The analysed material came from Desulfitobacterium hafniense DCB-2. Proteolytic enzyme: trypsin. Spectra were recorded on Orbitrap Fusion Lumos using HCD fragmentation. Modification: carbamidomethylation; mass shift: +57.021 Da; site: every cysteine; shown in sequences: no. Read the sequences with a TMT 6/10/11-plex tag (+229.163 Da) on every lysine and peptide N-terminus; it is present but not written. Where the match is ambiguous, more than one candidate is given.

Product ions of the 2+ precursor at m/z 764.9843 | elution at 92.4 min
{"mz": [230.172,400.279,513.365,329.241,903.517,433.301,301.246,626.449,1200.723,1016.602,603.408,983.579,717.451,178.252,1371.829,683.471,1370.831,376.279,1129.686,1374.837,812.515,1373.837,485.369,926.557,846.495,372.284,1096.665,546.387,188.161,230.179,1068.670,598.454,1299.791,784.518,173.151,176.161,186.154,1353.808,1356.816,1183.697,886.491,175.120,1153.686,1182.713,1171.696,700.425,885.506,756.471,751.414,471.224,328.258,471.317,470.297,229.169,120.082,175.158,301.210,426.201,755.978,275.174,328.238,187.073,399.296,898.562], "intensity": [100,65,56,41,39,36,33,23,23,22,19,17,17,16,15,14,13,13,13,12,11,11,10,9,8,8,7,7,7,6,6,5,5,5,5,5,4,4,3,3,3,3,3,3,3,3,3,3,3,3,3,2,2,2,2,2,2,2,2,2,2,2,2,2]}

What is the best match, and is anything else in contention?
VALLGENGIGK - 99%

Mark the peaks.
y1 376.279, y2 433.301, y3 546.387, y4 603.408, y5 717.451, y6 846.495, y7 903.517, y8 1016.602, y9 1129.686, y10 1200.723, b1 329.241, b2 400.279, b3 513.365, b4 626.449, b5 683.471, b6 812.515, b7 926.557, b8 983.579, b9 1096.665, b10 1153.686, y5-NH3 700.425, y7-H2O 885.506, y7-NH3 886.491, y10-H2O 1182.713, y10-NH3 1183.697, a1 301.246, a2 372.284, a3 485.369, a4 598.454, a6 784.518, a7 898.562, a9 1068.670, p-H2O²⁺ 755.978, p-NH3²⁺ 756.471, int GE 187.073, tag ion 230.172

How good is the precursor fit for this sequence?
Error in ppm: +9.8 (calculated m/z 764.9768).